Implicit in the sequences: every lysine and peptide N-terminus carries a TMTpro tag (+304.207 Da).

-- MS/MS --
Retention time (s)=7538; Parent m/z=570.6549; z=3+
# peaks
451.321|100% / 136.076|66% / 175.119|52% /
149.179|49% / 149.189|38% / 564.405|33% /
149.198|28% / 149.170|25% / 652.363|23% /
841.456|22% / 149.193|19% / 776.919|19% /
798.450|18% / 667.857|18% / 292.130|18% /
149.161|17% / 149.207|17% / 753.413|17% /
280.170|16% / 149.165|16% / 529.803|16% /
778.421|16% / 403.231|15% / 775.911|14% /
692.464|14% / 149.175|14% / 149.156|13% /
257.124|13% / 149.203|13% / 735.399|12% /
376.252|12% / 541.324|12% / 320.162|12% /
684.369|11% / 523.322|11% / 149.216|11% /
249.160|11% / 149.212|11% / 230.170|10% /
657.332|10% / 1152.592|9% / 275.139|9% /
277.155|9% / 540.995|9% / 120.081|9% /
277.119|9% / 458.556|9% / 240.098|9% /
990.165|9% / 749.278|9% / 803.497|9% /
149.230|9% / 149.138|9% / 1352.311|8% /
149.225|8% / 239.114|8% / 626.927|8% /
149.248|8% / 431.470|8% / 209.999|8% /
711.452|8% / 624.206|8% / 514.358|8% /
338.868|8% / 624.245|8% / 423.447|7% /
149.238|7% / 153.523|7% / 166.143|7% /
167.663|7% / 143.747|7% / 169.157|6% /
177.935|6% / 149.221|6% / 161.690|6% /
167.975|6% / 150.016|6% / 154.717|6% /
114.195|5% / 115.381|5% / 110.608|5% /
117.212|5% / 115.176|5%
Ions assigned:
y1 +R: 175.119
y3 +LD: 403.231
y4(2+) +R: 280.170
y9(2+): 529.803
y11(2+) +FE: 667.857
b1 +A: 376.252
b2 +F: 523.322
b3 +E: 652.363
b4 +T: 753.413
y4-H2O: 541.324
y5-NH3: 657.332
y7-NH3: 841.456
b4-H2O: 735.399
F immonium: 120.081
Suggested sequence: AFETVAIDRLDR - 50%; AFETVALDRLDR - 50%
Mass alone cannot separate the I and L versions.
Precursor neutral mass: 1708.943 Da

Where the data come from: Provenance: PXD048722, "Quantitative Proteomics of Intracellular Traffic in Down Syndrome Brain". Derived from Mus musculus. The sample: strain: Ts65Dn x B6C3F1 offspring; material: cerebral cortex synaptic fraction; extract: Triton-insoluble synaptic fraction. Digest: trypsin. Mass spectrometer: Orbitrap Fusion.